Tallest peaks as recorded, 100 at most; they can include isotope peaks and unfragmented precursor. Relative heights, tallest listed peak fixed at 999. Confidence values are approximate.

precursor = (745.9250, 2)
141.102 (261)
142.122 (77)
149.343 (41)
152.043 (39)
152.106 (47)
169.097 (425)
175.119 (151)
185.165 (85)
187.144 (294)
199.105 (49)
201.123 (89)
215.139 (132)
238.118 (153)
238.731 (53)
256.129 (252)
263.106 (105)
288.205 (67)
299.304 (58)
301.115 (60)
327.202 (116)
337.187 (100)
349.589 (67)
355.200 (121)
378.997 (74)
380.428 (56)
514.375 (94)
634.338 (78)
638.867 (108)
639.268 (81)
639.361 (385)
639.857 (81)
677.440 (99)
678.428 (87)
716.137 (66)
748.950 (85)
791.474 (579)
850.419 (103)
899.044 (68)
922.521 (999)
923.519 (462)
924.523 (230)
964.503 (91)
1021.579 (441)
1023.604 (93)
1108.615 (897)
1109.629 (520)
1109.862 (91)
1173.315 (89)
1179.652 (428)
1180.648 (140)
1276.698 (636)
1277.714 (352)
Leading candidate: ITPAAVM[+15.9949]NYIILR (prob. 98%)
Modified residues: oxidation on M7 | Theoretical neutral mass: 1489.8327 Da | Precursor mass error: +1.9 ppm | Backbone bonds with an ion: 8 of 12 | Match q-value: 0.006 | Precursor neutral mass: 1489.835 Da | Order not fixed by the main ion series: I1-T2, A5-M7
Peak labels:
1108.62 y9
1276.70 y11
791.47 y6
1179.65 y10
169.10 internal PA
187.14 a2
141.10 internal PA-28
175.12 y1
1180.65 y10 iso1
215.14 b2
638.87 y11^2
677.44 y5
514.38 y4
288.21 y2

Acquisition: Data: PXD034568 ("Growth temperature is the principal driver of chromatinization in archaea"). Sample details: organism: Methanomassiliicoccus luminyensis; strain: DSM 25720; material: cells; extract: whole cell extract; time: 10 days growth. Protease for the digest: trypsin. Note that the data were acquired on Q Exactive with HCD fragmentation.